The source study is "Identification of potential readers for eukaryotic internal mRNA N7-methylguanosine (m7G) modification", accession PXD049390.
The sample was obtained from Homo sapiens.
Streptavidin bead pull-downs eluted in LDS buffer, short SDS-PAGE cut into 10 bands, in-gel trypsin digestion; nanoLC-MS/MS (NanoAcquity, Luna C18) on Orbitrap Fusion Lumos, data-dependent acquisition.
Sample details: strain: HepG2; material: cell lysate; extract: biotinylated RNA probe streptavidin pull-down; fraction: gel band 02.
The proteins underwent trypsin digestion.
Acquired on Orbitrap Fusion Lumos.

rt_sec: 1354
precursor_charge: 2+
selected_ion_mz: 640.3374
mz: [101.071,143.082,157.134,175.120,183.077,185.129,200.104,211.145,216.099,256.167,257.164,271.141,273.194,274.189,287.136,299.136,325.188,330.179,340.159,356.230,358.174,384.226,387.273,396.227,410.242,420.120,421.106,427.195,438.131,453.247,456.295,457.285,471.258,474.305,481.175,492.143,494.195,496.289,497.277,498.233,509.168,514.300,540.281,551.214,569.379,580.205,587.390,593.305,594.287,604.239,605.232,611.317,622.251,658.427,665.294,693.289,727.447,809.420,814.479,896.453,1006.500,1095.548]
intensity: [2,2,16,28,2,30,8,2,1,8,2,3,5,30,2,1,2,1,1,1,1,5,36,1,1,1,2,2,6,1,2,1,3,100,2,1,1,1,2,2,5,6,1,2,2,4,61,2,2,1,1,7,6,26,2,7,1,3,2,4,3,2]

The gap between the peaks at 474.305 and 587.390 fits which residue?
The residue matching the gap of 113.085 is leucine or isoleucine (L/I), residue mass 113.084.

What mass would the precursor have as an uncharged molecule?
The m/z less the proton mass (1.00728), all multiplied by 2, is 1278.660 Da.

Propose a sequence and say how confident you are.
LAAQSC[Trioxidation]ALSLVR (prob. 0.90)

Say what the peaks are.
y1 = 175.120, y2 = 274.189, y3 = 387.273, y4 = 474.305, y5 = 587.390, y6 = 658.427, y7 = 809.420, y8 = 896.453, y10 = 1095.548, b2 = 185.129, b3 = 256.167, b4 = 384.226, b5 = 471.258, b6 = 622.251, b7 = 693.289, b10 = 1006.500, y2-NH3 = 257.164, y4-H2O = 456.295, y5-H2O = 569.379, b5-H2O = 453.247, b6-H2O = 604.239, b6-NH3 = 605.232, a2 = 157.134, a4 = 356.230, a7 = 665.294, internal AA = 143.082, internal AQ = 200.104, internal QS = 216.099, internal AAQ = 271.141, internal AQS = 287.136, internal AAQS = 358.174, internal AQSC[Trioxidation] = 438.131, imm(Q) = 101.071